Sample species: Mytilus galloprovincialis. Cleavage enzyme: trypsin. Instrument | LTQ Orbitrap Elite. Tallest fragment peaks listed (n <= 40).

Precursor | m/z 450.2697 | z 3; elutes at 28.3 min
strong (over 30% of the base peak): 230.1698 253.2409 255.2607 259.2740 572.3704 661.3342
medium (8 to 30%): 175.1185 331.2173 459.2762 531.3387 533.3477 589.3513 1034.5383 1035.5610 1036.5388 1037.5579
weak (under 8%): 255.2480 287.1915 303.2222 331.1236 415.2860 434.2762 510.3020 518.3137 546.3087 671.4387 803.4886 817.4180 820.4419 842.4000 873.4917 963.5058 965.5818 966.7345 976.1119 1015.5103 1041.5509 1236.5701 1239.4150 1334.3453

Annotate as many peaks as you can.
y1 +R = 175.1185, y5 = 803.4886, b1 +(+229.16)-T = 331.2173, b2 +Q = 459.2762, b3 +S = 546.3087, b4 +D = 661.3342, b6 +VG = 817.4180, y3-NH3 = 572.3704, y4-NH3 = 671.4387, y6-NH3 = 873.4917, a1 = 303.2222, a3 = 518.3137, int. QSD = 331.1236, cleaved tag = 230.1698

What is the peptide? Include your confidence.
(+229.16)-TQSDVGK(+229.16)R
Confidence in the match: 99%
Could also be: none

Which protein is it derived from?
Tektin (MGAL_10B026084, A0A8B6GHQ1), residues 190 to 197.

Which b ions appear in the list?
b1, b2, b3, b4 and b6.

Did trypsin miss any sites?
The missed-cleavage count is 1, with no cut after K7.